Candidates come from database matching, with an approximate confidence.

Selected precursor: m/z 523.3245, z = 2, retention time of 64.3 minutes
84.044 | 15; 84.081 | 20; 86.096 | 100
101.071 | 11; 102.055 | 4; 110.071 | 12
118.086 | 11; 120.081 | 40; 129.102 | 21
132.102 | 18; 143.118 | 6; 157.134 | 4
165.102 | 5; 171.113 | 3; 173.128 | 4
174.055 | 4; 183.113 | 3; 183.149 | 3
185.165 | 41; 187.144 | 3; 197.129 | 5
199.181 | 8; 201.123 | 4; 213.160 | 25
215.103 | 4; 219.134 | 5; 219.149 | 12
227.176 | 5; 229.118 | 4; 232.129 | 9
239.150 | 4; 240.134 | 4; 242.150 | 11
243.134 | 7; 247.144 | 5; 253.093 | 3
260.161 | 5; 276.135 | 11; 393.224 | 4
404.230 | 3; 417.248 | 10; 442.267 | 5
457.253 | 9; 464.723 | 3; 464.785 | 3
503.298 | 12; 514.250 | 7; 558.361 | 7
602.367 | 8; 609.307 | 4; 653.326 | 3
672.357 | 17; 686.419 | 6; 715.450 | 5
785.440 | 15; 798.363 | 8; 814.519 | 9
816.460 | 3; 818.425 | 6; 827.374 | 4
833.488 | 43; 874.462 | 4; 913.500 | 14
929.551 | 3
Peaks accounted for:
118.086 y1 +V
232.129 y2 +N
558.361 y5 +KVV
686.419 y6 +Q
833.488 y7 +F
417.248 y7++
213.160 b2 +VI
715.450 b6
814.519 b7 +V
464.785 b8++ +N
215.103 y2-NH3
816.460 y7-NH3
929.551 y8-NH3
185.165 a2
276.135 int FQ
404.230 int FQK
503.298 int FQKV
84.044 Q-NH3 immonium
84.081 K-NH3 immonium
86.096 L/I immonium
101.071 Q immonium
120.081 F immonium
Sequences that fit:
- VIFQKVVNV	99%
Modifications: none
Theoretical neutral mass: 1044.6332 Da
Share of listed intensity explained: 59%
Backbone bonds with an ion: 6 of 8

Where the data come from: Species: Homo sapiens. There was no protease digestion in this experiment. Fragmentation: HCD; instrument: Orbitrap Fusion.